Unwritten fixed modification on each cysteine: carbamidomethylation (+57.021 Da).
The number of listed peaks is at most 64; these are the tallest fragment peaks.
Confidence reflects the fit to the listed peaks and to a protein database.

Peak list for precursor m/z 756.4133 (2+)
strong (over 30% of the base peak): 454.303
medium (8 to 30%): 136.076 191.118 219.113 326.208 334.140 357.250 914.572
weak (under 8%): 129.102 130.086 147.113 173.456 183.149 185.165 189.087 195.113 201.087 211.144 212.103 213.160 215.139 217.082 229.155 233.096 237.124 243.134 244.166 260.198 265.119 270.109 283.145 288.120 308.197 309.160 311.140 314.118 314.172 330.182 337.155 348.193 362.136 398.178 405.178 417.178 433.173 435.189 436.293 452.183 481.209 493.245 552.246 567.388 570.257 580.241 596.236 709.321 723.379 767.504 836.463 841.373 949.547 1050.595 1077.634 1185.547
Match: FADTYFSILPPLK (secure, 99%)
Mods: none
Monoisotopic mass: 1510.8072 Da
Mass error: +3.2 ppm
Share of listed intensity explained: 74%
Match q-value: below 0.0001
Source protein: Ribosome-binding factor A (rbfA, Q8RHJ7)
Protein positions: 47-59
Organism: Fusobacterium nucleatum
Stretches of unproven order: F1-A2, S7-I8
Peak assignments: y1-H2O at 129.10; y1-NH3 at 130.09; imm(Y) at 136.08; y1 at 147.11; int(LP-CO) at 183.15; int(DT-CO) at 189.09; a2 at 191.12; int(PP) at 195.11; int(LP) at 211.14; int(DT) at 217.08; b2 at 219.11; int(TY-CO) at 237.12; y2 at 260.20; int(TY) at 265.12; int(ADT-H2O) at 270.11; int(YF-CO) at 283.15; int(ADT) at 288.12; int(LPP) at 308.20; int(YF) at 311.14; int(FSI-H2O) at 330.18; b3 at 334.14; int(FSI) at 348.19; y3 at 357.25; b4-H2O at 417.18; b4 at 435.19; y4-H2O at 436.29; y4 at 454.30; y5 at 567.39; b5-H2O at 580.24; y7 at 767.50; y8 at 914.57; y9 at 1077.63

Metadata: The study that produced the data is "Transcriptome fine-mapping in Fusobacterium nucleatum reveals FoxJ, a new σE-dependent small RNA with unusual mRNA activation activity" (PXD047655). Species sampled: Fusobacterium nucleatum subsp. nucleatum ATCC 23726. Proteolysis was carried out with trypsin. How were the spectra acquired? On Orbitrap Fusion, using HCD.